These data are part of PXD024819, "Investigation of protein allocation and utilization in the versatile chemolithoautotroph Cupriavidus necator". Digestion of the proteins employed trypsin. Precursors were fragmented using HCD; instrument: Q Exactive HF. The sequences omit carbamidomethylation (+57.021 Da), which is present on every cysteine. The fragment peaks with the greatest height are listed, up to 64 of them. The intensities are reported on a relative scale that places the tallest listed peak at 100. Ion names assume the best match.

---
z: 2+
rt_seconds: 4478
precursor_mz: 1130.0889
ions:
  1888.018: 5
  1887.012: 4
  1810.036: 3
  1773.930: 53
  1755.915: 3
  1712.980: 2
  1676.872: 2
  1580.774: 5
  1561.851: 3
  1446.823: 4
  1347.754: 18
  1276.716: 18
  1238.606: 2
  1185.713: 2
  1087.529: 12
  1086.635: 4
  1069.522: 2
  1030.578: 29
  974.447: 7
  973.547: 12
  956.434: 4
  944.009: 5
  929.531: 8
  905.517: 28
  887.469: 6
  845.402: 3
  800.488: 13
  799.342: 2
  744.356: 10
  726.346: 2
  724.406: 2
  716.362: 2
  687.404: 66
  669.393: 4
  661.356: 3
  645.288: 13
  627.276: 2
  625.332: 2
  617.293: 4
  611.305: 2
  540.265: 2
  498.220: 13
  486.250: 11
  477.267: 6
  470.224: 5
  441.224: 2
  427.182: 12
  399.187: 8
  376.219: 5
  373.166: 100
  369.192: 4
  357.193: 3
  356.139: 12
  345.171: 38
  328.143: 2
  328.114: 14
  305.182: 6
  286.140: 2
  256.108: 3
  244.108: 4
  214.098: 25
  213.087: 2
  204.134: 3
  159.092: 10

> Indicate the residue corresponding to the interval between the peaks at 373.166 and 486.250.
Gap 113.084: leucine or isoleucine (L/I), residue mass 113.084.

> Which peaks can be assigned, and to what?
- immonium W, 159.09
- y(2), 204.13
- internal PD, 213.09
- internal DVA, 286.14
- y(3), 305.18
- internal PDD, 328.11
- a(2), 345.17
- b(2), 373.17
- y(4), 376.22
- internal PDDV, 427.18
- y(5), 477.27
- b(3), 486.25
- internal PDDVA, 498.22
- internal PDDVAF, 645.29
- y(7)-H2O, 669.39
- y(7), 687.40
- y(8), 800.49
- y(17)++, 887.47
- y(9), 929.53
- y(18)++, 944.01
- y(10), 1030.58
- y(12), 1276.72
- y(13), 1347.75
- y(14), 1446.82
- y(15), 1561.85
- y(16), 1676.87
- y(17)-H2O, 1755.92
- y(17), 1773.93
- y(18), 1887.01
- y(18) 13C, 1888.02

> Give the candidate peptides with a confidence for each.
- WWIPDDVAFVTEIPLTATGK (confidence 99%)